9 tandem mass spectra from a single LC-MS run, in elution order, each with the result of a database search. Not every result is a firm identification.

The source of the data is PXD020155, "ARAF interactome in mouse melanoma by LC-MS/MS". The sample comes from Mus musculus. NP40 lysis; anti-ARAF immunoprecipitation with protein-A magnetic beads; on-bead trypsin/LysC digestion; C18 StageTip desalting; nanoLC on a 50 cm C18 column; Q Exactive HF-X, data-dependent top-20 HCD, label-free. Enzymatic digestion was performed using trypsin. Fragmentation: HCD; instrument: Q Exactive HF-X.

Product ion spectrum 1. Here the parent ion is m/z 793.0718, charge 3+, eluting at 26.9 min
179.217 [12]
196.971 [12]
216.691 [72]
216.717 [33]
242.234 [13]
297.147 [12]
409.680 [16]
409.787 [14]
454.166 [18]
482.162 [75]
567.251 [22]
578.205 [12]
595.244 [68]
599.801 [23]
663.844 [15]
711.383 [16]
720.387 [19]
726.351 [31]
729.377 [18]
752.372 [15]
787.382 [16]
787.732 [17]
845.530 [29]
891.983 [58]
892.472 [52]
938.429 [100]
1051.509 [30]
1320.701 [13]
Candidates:
  DDNHIPHLKQKLPDGQHQEK (prob. 0.90)
Peak assignments:
726.351 → y6
938.429 → y8
1051.509 → y9
891.983 → y15++
482.162 → b4
595.244 → b5
599.801 → b10++
663.844 → b11++
720.387 → b12++
711.383 → b12-H2O++
454.166 → a4
567.251 → a5
787.382 → p-NH3+++

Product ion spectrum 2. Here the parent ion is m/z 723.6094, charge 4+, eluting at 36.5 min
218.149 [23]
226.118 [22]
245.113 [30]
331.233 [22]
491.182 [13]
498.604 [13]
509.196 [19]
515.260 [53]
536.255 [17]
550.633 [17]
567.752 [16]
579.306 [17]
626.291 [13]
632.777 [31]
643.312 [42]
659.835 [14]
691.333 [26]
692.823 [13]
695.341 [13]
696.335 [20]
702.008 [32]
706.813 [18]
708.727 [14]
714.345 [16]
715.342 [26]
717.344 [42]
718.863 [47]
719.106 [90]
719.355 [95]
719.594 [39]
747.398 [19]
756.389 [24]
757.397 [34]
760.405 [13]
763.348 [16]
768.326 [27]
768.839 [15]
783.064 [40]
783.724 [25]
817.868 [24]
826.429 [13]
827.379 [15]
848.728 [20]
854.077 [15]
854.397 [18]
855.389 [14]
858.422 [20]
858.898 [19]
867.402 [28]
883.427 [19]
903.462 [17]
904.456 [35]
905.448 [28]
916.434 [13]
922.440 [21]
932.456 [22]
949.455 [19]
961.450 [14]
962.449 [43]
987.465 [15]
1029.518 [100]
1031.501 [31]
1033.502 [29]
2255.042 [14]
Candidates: no reliable match

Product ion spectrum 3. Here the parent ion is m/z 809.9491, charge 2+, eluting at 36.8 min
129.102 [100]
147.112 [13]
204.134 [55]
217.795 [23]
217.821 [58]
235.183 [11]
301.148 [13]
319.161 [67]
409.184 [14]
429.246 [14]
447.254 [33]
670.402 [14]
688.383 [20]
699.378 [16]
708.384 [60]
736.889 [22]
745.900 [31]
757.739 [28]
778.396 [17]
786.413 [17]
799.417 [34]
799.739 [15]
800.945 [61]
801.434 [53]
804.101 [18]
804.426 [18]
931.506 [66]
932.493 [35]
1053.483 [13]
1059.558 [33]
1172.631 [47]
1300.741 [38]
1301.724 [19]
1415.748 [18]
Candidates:
  ILSRAQFDQLKDGK (prob. 0.90)
Peak assignments:
147.112 → y1
204.134 → y2
319.161 → y3
447.254 → y4
931.506 → b8
1059.558 → b9
1172.631 → b10
1300.741 → b11
1415.748 → b12
708.384 → b12++
736.889 → b13++
129.102 → y1-H2O
301.148 → y3-H2O
429.246 → y4-H2O
786.413 → y7-NH3
932.493 → y8-H2O
699.378 → b12-H2O++
800.945 → p-H2O++
801.434 → p-NH3++

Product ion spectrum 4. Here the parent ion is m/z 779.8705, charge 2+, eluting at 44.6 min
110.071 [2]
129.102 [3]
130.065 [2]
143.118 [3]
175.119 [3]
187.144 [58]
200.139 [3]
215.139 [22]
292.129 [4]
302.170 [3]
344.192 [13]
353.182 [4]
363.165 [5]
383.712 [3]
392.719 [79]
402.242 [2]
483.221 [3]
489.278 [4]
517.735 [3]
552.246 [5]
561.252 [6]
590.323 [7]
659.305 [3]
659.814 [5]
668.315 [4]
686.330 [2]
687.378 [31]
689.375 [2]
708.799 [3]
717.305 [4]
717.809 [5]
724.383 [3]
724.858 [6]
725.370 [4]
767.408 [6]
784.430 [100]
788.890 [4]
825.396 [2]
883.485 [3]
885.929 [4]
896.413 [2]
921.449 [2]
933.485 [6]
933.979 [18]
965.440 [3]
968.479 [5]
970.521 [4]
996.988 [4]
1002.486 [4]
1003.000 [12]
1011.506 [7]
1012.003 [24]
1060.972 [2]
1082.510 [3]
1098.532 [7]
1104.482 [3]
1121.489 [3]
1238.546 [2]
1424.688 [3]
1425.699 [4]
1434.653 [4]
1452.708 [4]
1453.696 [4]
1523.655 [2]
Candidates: no reliable match

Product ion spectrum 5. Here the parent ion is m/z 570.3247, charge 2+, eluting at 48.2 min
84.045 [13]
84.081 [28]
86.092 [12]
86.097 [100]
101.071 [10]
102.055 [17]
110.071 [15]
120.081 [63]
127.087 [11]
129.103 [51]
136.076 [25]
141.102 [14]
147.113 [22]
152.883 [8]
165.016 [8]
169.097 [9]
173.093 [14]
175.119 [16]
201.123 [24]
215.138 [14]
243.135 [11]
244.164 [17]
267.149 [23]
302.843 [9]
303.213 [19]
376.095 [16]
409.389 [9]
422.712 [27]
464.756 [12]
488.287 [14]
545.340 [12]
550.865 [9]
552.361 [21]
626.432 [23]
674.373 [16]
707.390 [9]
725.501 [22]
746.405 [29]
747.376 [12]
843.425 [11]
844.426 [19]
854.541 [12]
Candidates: no confident match

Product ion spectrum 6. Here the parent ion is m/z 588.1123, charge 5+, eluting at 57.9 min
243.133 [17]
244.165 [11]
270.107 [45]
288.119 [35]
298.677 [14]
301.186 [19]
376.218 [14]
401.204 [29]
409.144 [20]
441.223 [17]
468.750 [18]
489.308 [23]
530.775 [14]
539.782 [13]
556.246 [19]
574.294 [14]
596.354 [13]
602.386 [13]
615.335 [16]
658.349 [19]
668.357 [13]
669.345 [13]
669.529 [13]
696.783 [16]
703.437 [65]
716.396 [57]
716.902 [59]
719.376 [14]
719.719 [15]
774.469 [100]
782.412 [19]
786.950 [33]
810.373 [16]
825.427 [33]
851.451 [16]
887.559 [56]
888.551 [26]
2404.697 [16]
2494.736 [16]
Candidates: no reliable match
Seems to contain ions of: ASELATLIQTK (2+), giving b3 288.119, y3 376.218, b4 401.204, y5 602.386, y6 703.437, y7 774.469, y8 887.559

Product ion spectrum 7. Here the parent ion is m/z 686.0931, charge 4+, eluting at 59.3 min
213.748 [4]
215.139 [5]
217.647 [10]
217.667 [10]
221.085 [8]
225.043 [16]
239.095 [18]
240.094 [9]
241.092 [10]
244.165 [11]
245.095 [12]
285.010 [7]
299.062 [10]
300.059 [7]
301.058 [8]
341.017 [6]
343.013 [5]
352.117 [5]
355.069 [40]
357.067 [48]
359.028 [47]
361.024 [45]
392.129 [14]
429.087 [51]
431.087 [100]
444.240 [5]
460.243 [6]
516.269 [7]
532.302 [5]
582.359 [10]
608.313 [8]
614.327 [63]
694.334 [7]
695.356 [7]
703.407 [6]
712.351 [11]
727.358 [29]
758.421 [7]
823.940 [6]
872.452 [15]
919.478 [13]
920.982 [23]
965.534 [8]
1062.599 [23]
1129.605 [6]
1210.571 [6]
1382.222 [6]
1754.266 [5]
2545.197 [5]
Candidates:
  AAASAQTSSAVETLPM[Oxidation]M[Oxidation]PPQSAPIQPK (prob. 0.60)
Peak assignments:
244.165 → y2
582.359 → y5
965.534 → y9
1062.599 → y10
727.358 → y13++

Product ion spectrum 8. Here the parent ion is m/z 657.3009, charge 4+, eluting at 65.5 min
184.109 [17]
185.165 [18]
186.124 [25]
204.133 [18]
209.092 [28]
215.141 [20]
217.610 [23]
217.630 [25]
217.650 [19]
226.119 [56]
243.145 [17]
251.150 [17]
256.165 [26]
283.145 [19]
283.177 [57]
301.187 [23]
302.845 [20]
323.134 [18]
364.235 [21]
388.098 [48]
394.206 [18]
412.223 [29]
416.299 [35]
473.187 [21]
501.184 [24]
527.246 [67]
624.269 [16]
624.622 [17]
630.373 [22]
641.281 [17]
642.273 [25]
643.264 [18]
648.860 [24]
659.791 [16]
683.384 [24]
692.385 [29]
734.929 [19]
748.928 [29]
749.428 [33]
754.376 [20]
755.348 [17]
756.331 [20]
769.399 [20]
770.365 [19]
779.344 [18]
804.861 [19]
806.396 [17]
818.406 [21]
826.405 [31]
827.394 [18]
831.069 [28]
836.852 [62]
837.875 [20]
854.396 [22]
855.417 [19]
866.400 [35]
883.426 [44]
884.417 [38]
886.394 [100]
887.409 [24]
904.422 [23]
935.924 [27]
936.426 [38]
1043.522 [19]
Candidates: unidentified

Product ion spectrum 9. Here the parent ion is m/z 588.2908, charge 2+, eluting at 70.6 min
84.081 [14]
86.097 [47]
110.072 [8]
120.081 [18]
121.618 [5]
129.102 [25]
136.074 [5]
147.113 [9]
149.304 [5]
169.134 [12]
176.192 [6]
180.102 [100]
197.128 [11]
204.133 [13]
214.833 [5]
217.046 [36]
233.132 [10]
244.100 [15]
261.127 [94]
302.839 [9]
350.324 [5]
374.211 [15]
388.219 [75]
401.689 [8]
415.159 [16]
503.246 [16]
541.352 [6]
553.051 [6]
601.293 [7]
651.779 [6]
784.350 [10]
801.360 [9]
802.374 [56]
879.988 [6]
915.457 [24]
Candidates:
  M[Oxidation]LLQMQHMK (prob. 0.45)
Peak assignments:
147.113 → y1
802.374 → y6
401.689 → y6++
915.457 → y7
261.127 → b2
374.211 → b3
129.102 → y1-H2O
197.128 → b2-CH4SO
233.132 → a2
84.081 → K-NH3 immonium
86.097 → L/I immonium
110.072 → H immonium